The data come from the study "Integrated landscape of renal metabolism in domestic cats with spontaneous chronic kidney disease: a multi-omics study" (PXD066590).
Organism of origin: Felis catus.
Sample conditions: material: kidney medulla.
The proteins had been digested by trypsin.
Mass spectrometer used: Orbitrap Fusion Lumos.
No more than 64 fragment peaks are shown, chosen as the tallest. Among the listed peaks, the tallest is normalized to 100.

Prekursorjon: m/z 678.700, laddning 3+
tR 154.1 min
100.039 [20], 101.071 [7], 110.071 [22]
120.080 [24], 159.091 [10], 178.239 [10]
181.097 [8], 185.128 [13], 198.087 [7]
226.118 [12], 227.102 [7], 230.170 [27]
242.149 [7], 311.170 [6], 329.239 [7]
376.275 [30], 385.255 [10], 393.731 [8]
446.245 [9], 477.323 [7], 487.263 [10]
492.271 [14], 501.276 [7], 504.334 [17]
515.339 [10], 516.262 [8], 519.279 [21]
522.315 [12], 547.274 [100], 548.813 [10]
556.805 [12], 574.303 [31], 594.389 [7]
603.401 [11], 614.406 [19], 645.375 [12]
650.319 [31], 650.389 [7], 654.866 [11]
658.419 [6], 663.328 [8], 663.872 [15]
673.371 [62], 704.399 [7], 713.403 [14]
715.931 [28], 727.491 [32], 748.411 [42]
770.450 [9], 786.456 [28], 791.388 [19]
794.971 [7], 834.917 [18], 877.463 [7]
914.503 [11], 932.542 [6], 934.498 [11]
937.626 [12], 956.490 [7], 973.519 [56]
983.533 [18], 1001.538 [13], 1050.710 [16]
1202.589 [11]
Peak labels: y5++ 311.170 | y8 934.498 | b3 516.262 | b4 663.328 | b5 791.388 | imm Q 101.071 | imm F 120.080 | tag ion 230.170
Peptide call: (tmt)-NDGFQPLVEALSYVPR (60%)